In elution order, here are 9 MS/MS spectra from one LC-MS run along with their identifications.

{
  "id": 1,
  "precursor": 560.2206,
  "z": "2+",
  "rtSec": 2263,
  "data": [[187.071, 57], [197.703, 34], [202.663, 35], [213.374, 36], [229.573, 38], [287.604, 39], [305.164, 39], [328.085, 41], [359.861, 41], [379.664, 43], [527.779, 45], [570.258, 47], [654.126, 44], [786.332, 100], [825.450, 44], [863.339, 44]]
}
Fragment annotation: 570.258 = y4 | 786.332 = y6 | 187.071 = b2
Match: ADM(ox)SEYMEK (0.90)
Calculated mass: 1118.4260 Da | Mass error: +0.6 ppm | Matched intensity: 28% | Precursor neutral mass: 1118.427 Da

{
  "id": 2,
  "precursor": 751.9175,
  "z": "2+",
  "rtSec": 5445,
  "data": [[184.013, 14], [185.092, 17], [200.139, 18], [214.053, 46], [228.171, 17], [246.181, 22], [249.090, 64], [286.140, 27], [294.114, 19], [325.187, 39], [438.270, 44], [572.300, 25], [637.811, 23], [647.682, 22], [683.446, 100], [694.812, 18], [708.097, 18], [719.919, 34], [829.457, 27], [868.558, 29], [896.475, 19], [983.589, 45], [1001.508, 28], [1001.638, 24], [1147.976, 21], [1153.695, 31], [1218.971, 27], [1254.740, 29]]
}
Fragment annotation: 246.181 = y2 | 683.446 = y6 | 868.558 = y8 | 983.589 = y9 | 1153.695 = y11 | 1254.740 = y12 | 249.090 = b2 | 228.171 = y2-H2O | 185.092 = b2-CH4SO | 286.140 = b3-CH4SO | 719.919 = precursor-CH4SO++ | 325.187 = int. PLN | 438.270 = int. PLNI
Match: TM(ox)TGLDGKPLNIVK (0.90)
Calculated mass: 1501.8174 Da | Mass error: +2.0 ppm | Matched intensity: 59% | Precursor neutral mass: 1501.820 Da

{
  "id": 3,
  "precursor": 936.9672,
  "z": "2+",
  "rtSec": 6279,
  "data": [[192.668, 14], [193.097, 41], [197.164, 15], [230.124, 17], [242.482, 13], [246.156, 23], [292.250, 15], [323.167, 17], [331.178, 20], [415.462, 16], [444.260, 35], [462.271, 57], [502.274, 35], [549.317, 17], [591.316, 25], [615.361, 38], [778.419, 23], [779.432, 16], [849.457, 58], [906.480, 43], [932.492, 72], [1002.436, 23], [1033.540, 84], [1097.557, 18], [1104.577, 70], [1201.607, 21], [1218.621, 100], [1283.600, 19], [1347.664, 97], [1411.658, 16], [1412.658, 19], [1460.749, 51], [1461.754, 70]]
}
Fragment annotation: 246.156 = y2 | 502.274 = y5 | 615.361 = y6 | 778.419 = y7 | 849.457 = y8 | 1097.557 = y10 | 1411.658 = y13 | 462.271 = b4 | 591.316 = b5 | 932.492 = y9-CH4SO | 1033.540 = y10-CH4SO | 1104.577 = y11-CH4SO | 1218.621 = y12-CH4SO | 1347.664 = y13-CH4SO | 1460.749 = y14-CH4SO | 331.178 = b3-H2O | 444.260 = b4-H2O | 193.097 = a2 | 1412.658 = y13 13C | 1461.754 = y14-CH4SO 13C
Match: GYKLENATM(ox)AYLGQAAR (0.99)
Calculated mass: 1871.9200 Da | Mass error: -0.1 ppm | Matched intensity: 79% | Precursor neutral mass: 1871.920 Da

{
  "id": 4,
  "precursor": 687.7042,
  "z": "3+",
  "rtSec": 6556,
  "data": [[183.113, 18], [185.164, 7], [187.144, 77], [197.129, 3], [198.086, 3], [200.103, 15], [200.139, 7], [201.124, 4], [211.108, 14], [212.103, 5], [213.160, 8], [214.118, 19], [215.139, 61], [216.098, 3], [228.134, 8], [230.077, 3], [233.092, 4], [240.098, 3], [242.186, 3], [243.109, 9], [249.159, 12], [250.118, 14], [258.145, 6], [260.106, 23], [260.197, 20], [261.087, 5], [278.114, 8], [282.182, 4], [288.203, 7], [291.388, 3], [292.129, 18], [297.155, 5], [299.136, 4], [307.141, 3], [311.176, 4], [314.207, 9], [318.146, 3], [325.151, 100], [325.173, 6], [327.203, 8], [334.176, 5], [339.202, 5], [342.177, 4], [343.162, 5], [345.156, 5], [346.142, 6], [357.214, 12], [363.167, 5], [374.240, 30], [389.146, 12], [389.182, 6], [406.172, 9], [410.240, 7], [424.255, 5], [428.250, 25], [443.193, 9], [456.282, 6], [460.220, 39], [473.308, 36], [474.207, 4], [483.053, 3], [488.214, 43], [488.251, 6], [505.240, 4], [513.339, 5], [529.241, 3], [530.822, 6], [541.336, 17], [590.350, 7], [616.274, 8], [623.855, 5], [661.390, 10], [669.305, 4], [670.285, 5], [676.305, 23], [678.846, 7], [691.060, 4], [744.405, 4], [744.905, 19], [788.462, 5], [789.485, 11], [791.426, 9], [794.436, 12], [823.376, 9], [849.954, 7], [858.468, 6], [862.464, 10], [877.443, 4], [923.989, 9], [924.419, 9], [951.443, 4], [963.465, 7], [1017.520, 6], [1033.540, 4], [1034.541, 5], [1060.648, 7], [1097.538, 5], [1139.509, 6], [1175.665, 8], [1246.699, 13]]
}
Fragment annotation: 260.197 = y2 | 590.350 = y6 | 661.390 = y7 | 789.485 = y8 | 530.822 = y11++ | 1175.665 = y12 | 1246.699 = y13 | 623.855 = y13++ | 744.905 = y15++ | 794.436 = y16++ | 858.468 = y17++ | 923.989 = y18++ | 215.139 = b2 | 242.186 = y2-H2O | 849.954 = y17-NH3++ | 197.129 = b2-H2O | 187.144 = a2 | 342.177 = int. QVN
Match: TLMQVNQADSALKAGTATIK (0.99)
Calculated mass: 2060.0936 Da | Mass error: -1.4 ppm | Matched intensity: 25% | Precursor neutral mass: 2060.091 Da

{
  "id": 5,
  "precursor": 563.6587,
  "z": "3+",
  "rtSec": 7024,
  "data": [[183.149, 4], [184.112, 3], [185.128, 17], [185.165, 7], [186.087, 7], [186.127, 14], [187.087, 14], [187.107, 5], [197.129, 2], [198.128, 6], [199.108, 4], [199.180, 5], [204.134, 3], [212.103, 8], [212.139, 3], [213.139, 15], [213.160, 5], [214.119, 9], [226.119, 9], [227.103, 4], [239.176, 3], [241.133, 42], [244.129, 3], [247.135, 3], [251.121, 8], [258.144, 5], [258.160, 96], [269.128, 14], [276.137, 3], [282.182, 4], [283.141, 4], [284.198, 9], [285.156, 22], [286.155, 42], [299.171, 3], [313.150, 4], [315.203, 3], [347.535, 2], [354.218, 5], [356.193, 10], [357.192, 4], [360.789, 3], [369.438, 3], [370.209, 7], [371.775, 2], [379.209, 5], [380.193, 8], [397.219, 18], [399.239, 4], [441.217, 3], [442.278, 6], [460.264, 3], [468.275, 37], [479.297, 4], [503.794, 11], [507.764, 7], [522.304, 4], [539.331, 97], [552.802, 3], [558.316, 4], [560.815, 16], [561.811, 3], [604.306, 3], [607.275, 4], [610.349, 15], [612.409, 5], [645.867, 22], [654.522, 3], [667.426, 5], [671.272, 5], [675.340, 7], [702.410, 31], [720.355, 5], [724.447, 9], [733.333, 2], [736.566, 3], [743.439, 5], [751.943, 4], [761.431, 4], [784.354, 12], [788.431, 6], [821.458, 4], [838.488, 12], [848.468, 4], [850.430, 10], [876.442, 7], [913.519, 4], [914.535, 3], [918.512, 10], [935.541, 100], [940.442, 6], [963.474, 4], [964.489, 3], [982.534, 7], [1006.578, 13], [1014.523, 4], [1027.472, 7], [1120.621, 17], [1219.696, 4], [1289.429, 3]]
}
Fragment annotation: 442.278 = y4 | 539.331 = y5 | 667.426 = y6 | 724.447 = y7 | 838.488 = y8 | 935.541 = y9 | 468.275 = y9++ | 1006.578 = y10 | 503.794 = y10++ | 1120.621 = y11 | 560.815 = y11++ | 1219.696 = y12 | 610.349 = y12++ | 645.867 = y13++ | 702.410 = y14++ | 751.943 = y15++ | 286.155 = b2 | 399.239 = b3 | 522.304 = y5-NH3 | 821.458 = y8-NH3 | 918.512 = y9-NH3 | 258.160 = a2 | 185.128 = int. IA | 185.165 = int. VI-CO | 186.087 = int. NA | 212.103 = int. PN | 213.160 = int. VI | 214.119 = int. VN | 283.141 = int. NAP | 284.198 = int. VIA | 285.156 = int. AVN | 356.193 = int. AVNA | 397.219 = int. PNGK
Match: WVIAVNAPNGKPPGIR (0.99)
Calculated mass: 1687.9522 Da | Mass error: +1.2 ppm | Matched intensity: 64% | Precursor neutral mass: 1687.954 Da

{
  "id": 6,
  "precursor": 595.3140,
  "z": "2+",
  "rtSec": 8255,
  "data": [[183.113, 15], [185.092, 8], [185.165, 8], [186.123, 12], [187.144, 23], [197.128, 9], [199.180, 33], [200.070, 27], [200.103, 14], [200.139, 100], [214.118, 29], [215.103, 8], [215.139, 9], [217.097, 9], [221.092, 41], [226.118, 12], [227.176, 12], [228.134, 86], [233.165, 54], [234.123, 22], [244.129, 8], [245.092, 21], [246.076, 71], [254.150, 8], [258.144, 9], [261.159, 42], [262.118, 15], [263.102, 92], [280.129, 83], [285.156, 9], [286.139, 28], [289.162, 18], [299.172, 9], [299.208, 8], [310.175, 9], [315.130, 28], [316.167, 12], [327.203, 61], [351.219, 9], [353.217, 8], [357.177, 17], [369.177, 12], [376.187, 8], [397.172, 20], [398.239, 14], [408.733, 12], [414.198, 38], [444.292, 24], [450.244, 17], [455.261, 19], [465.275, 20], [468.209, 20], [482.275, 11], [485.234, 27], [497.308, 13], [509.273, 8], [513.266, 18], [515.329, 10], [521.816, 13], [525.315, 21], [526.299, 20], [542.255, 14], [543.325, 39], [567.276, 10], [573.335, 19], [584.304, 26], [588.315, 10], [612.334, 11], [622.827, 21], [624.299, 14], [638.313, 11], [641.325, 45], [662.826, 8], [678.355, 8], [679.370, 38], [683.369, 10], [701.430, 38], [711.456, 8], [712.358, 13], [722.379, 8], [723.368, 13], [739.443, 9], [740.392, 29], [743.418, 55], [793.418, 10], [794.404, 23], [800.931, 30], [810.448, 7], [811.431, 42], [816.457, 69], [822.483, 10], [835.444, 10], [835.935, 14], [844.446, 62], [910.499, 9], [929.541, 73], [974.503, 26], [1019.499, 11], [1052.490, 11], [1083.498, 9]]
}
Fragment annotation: 280.129 = y2 | 228.134 = b2 | 327.203 = b3 | 455.261 = b4 | 526.299 = b5 | 641.325 = b6 | 740.392 = b7 | 811.431 = b8 | 910.499 = b9 | 262.118 = y2-H2O | 263.102 = y2-NH3 | 310.175 = b3-NH3 | 509.273 = b5-NH3 | 624.299 = b6-NH3 | 722.379 = b7-H2O | 723.368 = b7-NH3 | 793.418 = b8-H2O | 794.404 = b8-NH3 | 200.139 = a2 | 299.208 = a3 | 285.156 = int. AVN | 286.139 = int. ADV | 299.172 = int. VQA | 315.130 = int. QAD | 357.177 = int. ADVA | 414.198 = int. VQAD
Match: NLVQADVAVNF (0.99)
Calculated mass: 1188.6139 Da | Mass error: -0.4 ppm | Matched intensity: 35% | Precursor neutral mass: 1188.613 Da
Apparently also in the isolation window: RLVSSPVTLVSGKDALDSQFEK (4+), giving 543.325 = b5 | 638.313 = y5 | 739.443 = b7 | 1052.490 = y9

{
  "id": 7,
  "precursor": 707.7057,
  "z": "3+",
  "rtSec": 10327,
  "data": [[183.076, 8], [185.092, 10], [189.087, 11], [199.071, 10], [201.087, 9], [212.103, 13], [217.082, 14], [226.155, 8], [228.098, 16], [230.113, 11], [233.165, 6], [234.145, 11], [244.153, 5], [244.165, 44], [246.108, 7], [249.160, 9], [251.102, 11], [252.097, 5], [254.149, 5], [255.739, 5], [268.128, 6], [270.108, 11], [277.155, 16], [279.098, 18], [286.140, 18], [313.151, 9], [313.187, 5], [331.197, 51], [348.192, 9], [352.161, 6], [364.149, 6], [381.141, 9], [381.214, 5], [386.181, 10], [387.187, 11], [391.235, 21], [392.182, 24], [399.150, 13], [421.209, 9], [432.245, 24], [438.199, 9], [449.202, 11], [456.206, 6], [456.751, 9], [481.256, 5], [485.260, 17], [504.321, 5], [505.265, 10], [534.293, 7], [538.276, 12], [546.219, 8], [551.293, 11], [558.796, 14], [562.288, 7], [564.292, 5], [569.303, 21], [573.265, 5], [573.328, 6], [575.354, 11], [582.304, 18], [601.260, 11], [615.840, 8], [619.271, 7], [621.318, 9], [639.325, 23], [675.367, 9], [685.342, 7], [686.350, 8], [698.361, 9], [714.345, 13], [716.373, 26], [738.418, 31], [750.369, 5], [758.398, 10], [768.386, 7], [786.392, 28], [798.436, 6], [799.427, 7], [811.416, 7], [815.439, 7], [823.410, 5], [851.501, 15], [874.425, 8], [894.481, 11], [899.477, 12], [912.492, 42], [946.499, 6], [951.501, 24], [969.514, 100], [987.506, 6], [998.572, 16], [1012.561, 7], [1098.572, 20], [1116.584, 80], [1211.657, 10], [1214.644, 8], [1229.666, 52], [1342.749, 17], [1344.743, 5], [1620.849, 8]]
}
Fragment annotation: 234.145 = y2 | 331.197 = y3 | 432.245 = y4 | 569.303 = y5 | 716.373 = y6 | 815.439 = y7 | 912.492 = y8 | 456.751 = y8++ | 969.514 = y9 | 485.260 = y9++ | 1116.584 = y10 | 558.796 = y10++ | 1229.666 = y11 | 1342.749 = y12 | 1620.849 = y14 | 946.499 = y17++ | 230.113 = b3 | 313.187 = y3-H2O | 551.293 = y5-H2O | 698.361 = y6-H2O | 894.481 = y8-H2O | 951.501 = y9-H2O | 1098.572 = y10-H2O | 1211.657 = y11-H2O | 212.103 = b3-H2O | 313.151 = b4-H2O | 874.425 = b9-H2O | 987.506 = b10-H2O | 185.092 = int. PS | 189.087 = int. ST | 228.098 = int. STG-H2O | 246.108 = int. STG | 249.160 = int. YL-CO | 251.102 = int. DY-CO | 254.149 = int. GPV | 277.155 = int. YL | 279.098 = int. DY | 286.140 = int. GLD | 386.181 = int. FHT | 387.187 = int. TGLD | 392.182 = int. LDY | 449.202 = int. GLDY | 481.256 = int. PVFH | 505.265 = int. LDYL | 582.304 = int. PVFHT
Match: AASTGLDYLLFGPVFHTPSK (0.99)
Calculated mass: 2120.0942 Da | Mass error: +0.5 ppm | Matched intensity: 60% | Precursor neutral mass: 2120.095 Da
Apparently also in the isolation window: EASEFLYALFPK (2+), giving 201.087 = b2 | 244.165 = y2 | 391.235 = y3 | 504.321 = y4 | 575.354 = y5 | 738.418 = y6 | 851.501 = y7 | 998.572 = y8 | 1214.644 = y10

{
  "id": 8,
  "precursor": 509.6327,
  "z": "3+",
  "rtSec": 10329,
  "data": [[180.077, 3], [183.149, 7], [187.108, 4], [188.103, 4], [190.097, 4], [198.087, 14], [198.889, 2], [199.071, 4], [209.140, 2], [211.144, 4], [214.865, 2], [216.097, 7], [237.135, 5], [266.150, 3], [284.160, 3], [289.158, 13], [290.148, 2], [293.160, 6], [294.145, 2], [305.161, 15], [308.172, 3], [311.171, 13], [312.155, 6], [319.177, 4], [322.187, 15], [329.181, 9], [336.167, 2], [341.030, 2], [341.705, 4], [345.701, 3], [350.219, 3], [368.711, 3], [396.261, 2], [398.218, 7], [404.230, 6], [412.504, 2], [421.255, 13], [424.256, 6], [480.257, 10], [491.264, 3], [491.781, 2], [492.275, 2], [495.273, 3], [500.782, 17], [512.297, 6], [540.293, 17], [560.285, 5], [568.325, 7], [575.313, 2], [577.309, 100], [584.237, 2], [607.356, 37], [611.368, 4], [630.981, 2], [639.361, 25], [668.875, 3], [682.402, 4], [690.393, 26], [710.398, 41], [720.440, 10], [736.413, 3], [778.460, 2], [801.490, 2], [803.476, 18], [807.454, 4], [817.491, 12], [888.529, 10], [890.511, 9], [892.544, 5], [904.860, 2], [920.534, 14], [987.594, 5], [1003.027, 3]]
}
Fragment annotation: 322.187 = y2 | 421.255 = y3 | 607.356 = y5 | 720.440 = y6 | 817.491 = y7 | 888.529 = y8 | 987.594 = y9 | 290.148 = b3 | 540.293 = b5 | 639.361 = b6 | 710.398 = b7 | 807.454 = b8 | 404.230 = b8++ | 920.534 = b9 | 305.161 = y2-NH3 | 491.264 = y4-NH3 | 512.297 = a5 | 611.368 = a6 | 682.402 = a7 | 892.544 = a9 | 308.172 = int. HVA | 350.219 = int. LHV | 398.218 = int. FLH
Match: AAFLHVAPLVSVFR (0.99)
Calculated mass: 1525.8769 Da | Mass error: -0.4 ppm | Matched intensity: 42% | Precursor neutral mass: 1525.876 Da

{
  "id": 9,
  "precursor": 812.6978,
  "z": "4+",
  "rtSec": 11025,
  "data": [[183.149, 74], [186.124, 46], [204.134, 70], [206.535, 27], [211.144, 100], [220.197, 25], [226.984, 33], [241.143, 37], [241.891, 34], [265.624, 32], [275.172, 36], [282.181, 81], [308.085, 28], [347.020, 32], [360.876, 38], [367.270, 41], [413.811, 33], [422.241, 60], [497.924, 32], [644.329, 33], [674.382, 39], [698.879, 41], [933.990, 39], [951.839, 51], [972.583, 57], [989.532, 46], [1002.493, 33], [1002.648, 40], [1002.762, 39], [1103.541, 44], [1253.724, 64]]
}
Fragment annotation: 204.134 = y2 | 275.172 = y3 | 422.241 = y4 | 972.583 = y9 | 951.839 = y25+++ | 989.532 = y26+++ | 282.181 = b3 | 698.879 = b12++ | 186.124 = y2-H2O | 1253.724 = y12-CH4SO
Match: APLIFQDLDRLNAIVNHPTM(ox)PVQIIFAGK (0.90)
Calculated mass: 3246.7587 Da | Mass error: +1.0 ppm | Matched intensity: 40% | Precursor neutral mass: 3246.762 Da

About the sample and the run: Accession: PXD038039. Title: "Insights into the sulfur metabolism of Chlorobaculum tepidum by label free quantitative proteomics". Sample organism: Chlorobaculum tepidum TLS. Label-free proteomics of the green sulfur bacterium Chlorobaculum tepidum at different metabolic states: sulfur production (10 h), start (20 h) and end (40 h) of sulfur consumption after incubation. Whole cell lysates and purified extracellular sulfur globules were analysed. The sample: material: whole cell lysate; time: 40 hours post incubation. Digestion enzyme: trypsin. Tandem mass spectra were obtained by HCD.